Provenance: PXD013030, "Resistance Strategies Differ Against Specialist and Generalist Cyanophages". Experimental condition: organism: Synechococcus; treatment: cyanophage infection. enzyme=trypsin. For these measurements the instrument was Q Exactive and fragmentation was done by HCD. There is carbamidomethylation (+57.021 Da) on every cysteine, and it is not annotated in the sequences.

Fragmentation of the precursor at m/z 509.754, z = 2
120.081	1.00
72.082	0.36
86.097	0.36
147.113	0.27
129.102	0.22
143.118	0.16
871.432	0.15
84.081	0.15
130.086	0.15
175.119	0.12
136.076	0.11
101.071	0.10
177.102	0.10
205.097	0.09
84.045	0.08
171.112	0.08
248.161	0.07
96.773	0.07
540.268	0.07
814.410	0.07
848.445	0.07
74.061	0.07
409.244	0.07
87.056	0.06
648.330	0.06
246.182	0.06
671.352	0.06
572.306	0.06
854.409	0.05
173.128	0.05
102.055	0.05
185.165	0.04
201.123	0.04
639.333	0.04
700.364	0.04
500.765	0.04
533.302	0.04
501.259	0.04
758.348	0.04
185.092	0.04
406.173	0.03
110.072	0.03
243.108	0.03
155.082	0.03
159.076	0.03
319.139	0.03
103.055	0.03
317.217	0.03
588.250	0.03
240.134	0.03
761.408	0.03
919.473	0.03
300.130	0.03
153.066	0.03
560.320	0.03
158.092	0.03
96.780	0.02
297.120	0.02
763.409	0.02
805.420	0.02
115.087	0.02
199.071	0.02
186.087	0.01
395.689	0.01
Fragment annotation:
ion	m/z
y(1)	147.113
y(2)	246.182
y(3)	409.244
y(4)	572.306
y(5)	700.364
y(6)	814.410
y(7)	871.432
b(2)	205.097
b(3)	319.139
y(1)-H2O	129.102
y(1)-NH3	130.086
y(7)-NH3	854.409
a(2)	177.102
NQ internal	243.108
GNQ internal	300.130
NQY internal	406.173
V immonium	72.082
Q-NH3 immonium	84.045
K-NH3 immonium	84.081
N immonium	87.056
Q immonium	101.071
F immonium	120.081
Y immonium	136.076
Call: FGNQYYVK
Posterior probability: 99%
Modifications: none | Chemical formula: C49H67N11O13 | Calculated monoisotopic mass: 1017.4920 Da | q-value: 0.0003 | Order not fixed by the main ion series: none